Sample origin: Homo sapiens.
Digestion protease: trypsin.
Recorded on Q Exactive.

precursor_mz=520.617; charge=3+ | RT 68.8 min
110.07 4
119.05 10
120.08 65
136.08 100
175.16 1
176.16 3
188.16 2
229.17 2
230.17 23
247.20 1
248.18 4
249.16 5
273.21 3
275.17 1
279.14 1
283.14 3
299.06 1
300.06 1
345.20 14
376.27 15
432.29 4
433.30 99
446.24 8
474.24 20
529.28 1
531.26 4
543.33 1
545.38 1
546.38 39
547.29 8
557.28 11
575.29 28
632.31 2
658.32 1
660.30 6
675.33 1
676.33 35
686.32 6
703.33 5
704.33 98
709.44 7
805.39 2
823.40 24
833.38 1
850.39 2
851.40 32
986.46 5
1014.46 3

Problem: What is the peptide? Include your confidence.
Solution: [TMT6plex]-DETEFYLGK[TMT6plex] - very high

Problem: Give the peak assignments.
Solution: {"120.08": "F immonium", "136.08": "Y immonium", "230.17": "intact tag", "345.20": "b1", "376.27": "y1", "433.30": "y2", "446.24": "a2", "474.24": "b2", "546.38": "y3", "547.29": "a3", "557.28": "b3-H2O", "575.29": "b3", "676.33": "a4", "686.32": "b4-H2O", "704.33": "b4", "709.44": "y4", "823.40": "a5", "833.38": "b5-H2O", "851.40": "b5", "986.46": "a6", "1014.46": "b6"}

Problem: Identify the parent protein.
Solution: Large ribosomal subunit protein eL33 (RPL35A, P18077), residues 37 to 45.

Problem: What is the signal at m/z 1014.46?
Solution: The signal at m/z 1014.46 corresponds to b6, namely the first 6 residues (DETEFY), charge 1+.

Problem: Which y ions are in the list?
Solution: y1, y2, y3 and y4.